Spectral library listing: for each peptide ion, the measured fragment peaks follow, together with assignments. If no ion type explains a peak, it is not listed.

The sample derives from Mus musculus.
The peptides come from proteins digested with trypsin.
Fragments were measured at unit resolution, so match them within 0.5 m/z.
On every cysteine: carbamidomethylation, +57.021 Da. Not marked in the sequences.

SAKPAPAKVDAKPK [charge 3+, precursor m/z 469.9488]
peak 129.13 100 (y1-18)
peak 131.07 10 (a2)
peak 141.10 11 (b2-18)
peak 147.12 7 (y1)
peak 159.03 4 (b2)
peak 226.15 9 (y2-18)
peak 244.17 20 (y2)
peak 393.39 5 (y7^2)
peak 443.29 7 (y4)
peak 455.37 7 (b5)
peak 477.41 26 (y9^2)
peak 558.33 9 (y5)
peak 559.27 4 (y5 isotope)
peak 561.55 12 (y11^2)
peak 623.41 4 (b7)
peak 657.43 9 (y6)
peak 658.35 4 (y6 isotope)
peak 785.53 4 (y7)
peak 856.50 3 (y8)
peak 953.62 6 (y9)
peak 954.62 3 (y9 isotope)
Estimated confidence: 99%